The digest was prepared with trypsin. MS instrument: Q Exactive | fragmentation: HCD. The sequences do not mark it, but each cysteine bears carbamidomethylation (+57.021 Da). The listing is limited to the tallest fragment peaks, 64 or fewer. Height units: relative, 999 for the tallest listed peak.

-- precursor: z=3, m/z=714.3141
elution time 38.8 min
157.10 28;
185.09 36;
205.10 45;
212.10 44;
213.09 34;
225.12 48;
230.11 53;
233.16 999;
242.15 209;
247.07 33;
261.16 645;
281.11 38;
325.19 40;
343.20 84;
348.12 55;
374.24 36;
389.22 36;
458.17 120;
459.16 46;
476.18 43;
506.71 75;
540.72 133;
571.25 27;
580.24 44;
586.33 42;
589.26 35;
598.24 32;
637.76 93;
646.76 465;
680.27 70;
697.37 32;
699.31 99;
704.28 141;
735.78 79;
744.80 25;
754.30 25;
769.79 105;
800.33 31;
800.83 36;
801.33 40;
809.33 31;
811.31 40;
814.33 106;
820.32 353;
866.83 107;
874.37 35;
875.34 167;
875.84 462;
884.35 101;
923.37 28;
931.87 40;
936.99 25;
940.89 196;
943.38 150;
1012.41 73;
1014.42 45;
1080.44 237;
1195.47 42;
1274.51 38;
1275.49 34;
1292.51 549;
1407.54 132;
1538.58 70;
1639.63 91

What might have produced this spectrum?
LFIQTMDPDHEDRFDFD, confident, 99%

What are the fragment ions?
185.09 -> int. DP-28 | 212.10 -> int. QT-18 | 213.09 -> int. DP | 230.11 -> int. QT | 233.16 -> a2 | 242.15 -> int. IQ | 247.07 -> int. MD | 261.16 -> b2 | 281.11 -> y2 | 325.19 -> int. IQT-18 | 343.20 -> int. IQT | 348.12 -> int. TMD | 374.24 -> b3 | 389.22 -> int. FIQ | 476.18 -> int. QTMD | 540.72 -> y8^2+ | 598.24 -> y9^2+ | 637.76 -> y10-18^2+ | 646.76 -> y10^2+ | 699.31 -> y5 | 704.28 -> y11^2+ | 769.79 -> y12^2+ | 811.31 -> y13-18^2+ | 814.33 -> y6 | 820.32 -> y13^2+ | 875.34 -> y14-18^2+ | 875.84 -> y14-17^2+ | 884.35 -> y14^2+ | 940.89 -> y15^2+ | 943.38 -> y7 | 1014.42 -> y16^2+ | 1080.44 -> y8 | 1195.47 -> y9 | 1274.51 -> y10-18 | 1275.49 -> y10-17 | 1292.51 -> y10 | 1407.54 -> y11 | 1538.58 -> y12 | 1639.63 -> y13

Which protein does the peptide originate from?
Catalase (LOC104241039, A0A1U7Y628, Nicotiana sylvestris), residues 269 to 285 (shared; other genes: 3).

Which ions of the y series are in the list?
y2, y5, y6, y7, y8, y9, y10, y11, y12, y13, y14, y15 and y16.

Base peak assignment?
m/z 233.16 represents a2, namely the first 2 residues (LF), charge 1+, minus CO.

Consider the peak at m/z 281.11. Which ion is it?
You are looking at y2 at m/z 281.11, which corresponds to the last 2 residues (FD), charge 1+.